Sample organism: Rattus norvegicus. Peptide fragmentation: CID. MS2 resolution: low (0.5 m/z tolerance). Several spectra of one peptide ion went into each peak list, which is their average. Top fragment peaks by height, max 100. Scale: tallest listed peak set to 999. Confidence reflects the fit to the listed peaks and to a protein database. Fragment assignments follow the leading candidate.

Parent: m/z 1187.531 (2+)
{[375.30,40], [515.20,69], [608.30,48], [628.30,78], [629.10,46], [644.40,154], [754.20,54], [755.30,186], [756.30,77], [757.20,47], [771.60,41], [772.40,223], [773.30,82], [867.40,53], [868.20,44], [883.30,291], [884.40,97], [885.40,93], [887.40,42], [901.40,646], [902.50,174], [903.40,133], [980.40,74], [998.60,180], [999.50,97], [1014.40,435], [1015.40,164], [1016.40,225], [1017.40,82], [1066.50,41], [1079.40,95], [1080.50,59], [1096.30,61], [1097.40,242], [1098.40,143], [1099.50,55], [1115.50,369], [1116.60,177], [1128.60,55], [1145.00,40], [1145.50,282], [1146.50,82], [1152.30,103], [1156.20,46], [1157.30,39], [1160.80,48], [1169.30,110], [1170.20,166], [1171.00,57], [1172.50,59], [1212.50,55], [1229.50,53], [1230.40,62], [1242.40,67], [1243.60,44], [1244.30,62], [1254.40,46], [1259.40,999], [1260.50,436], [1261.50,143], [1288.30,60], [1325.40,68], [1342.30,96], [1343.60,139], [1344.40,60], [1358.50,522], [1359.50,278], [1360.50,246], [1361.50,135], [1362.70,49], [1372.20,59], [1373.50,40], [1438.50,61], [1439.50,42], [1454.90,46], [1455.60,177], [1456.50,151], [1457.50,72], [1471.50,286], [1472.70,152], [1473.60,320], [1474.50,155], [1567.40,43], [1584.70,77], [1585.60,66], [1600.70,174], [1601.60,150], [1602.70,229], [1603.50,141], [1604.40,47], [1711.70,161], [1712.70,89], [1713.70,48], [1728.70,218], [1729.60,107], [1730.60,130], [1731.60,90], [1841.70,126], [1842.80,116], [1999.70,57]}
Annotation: 901.40 b7, 1473.60 y12, 883.30 b7-H2O, 1145.50 y9-NH3, 1097.40 b9, 1602.70 y13, 1016.40 y8-H2O, 772.40 b6, 755.30 b6-NH3, 998.60 b8, 1455.60 b12, 1600.70 b13-H2O, 1474.50 y12 isotope, 1456.50 b12 isotope, 1098.40 b9 isotope, 1603.50 y13 isotope, 999.50 b8 isotope, 1079.40 b9-H2O, 1017.40 y8-H2O isotope, 1146.50 y9-NH3 isotope, 773.30 b6 isotope, 1584.70 y13-H2O, 980.40 b8-H2O, 1585.60 y13-H2O isotope, 1438.50 b12-NH3, 1212.50 b10, 754.20 b6-H2O, 1439.50 b12-NH3 isotope, 375.30 b3
Match: YNPM[Oxidation]YSEPVDQDYLPEELR (0.99)
Calculated monoisotopic mass: 2373.0471 Da
Intensity explained: 34%
Residues whose order the peaks leave open: Y1-P3, M4-S6, Q11-D12, Y13-R19